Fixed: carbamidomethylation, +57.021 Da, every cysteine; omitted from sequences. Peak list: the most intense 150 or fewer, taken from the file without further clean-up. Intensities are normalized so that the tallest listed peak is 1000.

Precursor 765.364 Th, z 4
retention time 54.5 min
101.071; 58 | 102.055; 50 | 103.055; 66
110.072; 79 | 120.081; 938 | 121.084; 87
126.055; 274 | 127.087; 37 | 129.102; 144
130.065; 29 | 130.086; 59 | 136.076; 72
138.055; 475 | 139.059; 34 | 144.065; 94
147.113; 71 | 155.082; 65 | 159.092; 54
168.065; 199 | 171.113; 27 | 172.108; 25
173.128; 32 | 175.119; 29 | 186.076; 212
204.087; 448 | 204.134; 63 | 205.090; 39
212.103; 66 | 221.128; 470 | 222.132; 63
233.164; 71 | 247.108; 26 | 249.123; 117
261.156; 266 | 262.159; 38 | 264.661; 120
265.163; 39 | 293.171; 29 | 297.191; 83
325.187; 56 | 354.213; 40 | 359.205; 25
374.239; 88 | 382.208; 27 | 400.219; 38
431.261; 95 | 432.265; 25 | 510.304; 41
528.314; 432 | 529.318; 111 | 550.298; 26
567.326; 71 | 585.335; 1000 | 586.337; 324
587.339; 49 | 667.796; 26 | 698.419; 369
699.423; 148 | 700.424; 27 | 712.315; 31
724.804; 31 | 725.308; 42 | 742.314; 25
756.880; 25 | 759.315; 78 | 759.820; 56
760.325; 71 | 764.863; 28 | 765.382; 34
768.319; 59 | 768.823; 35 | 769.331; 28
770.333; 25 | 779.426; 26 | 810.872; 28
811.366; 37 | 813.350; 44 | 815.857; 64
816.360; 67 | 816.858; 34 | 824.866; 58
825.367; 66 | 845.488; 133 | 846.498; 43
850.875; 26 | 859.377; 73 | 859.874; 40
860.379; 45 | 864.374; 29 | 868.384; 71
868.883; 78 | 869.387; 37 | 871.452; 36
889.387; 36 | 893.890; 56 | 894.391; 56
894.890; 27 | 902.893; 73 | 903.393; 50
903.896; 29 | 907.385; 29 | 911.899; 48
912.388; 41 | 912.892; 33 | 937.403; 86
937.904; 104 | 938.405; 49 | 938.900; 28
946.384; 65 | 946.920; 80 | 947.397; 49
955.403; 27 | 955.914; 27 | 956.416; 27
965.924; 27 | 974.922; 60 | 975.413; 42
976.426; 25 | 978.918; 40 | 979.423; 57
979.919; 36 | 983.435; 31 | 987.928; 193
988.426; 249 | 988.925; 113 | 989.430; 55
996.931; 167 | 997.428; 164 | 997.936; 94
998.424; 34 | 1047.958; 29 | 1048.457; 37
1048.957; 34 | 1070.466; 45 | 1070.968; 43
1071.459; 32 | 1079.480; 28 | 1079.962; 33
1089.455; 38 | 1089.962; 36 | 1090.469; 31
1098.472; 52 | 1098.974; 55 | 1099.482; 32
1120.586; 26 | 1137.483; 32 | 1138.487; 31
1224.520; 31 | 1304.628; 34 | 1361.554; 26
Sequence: unknown

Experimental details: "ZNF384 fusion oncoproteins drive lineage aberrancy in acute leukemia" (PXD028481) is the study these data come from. Source species: Homo sapiens. Protease: trypsin. The mass spectrometer used was Q Exactive, with HCD as the fragmentation method.